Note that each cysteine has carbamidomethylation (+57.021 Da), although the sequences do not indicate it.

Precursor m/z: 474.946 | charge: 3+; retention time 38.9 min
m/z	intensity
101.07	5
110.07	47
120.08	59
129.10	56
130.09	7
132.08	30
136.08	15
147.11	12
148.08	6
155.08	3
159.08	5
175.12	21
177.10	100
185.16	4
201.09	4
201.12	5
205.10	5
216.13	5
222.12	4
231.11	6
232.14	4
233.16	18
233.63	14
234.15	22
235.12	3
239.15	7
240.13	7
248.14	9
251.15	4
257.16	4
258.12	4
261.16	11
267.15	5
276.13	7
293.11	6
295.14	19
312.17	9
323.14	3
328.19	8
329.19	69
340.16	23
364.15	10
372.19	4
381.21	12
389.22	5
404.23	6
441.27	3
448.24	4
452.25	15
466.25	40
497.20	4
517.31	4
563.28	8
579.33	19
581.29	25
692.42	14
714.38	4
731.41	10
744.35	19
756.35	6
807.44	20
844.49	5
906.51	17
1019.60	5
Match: KQFIVDIIHPGR 0.99
Modifications: none
Molecular formula: C66H107N19O16
Matched intensity: 51%
Bond coverage: 10 of 11
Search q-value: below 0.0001
Measured neutral mass: 1421.816 Da
Peak identities:
101.07 → imm Q
110.07 → imm H
120.08 → b2-H2O++
155.08 → int. PG
175.12 → y1
232.14 → y2
233.16 → int. FI-CO
233.63 → y4++
235.12 → int. HP
239.15 → b2-H2O
240.13 → b2-NH3
248.14 → int. QF-CO
251.15 → int. IH
257.16 → b2
261.16 → int. FI
276.13 → int. QF
312.17 → y3-NH3
328.19 → int. IVD
329.19 → y3
389.22 → int. QFI
404.23 → b3
441.27 → int. IVDI
448.24 → y4-H2O
466.25 → y4
517.31 → b4
579.33 → y5
692.42 → y6
714.38 → b6-NH3
731.41 → b6
807.44 → y7
844.49 → b7
906.51 → y8
1019.60 → y9

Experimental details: The sample was taken from Phaeodactylum tricornutum. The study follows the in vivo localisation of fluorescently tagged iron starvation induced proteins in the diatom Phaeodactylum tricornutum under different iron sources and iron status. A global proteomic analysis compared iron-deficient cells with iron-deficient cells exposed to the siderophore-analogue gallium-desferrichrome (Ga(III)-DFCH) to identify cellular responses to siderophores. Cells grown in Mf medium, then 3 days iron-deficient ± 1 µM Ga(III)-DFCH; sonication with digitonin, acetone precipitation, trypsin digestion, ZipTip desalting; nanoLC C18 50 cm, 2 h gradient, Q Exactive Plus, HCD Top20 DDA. Recorded for this sample: material: cells. Cleavage enzyme: trypsin. Mass spectrometer used: Q Exactive Plus.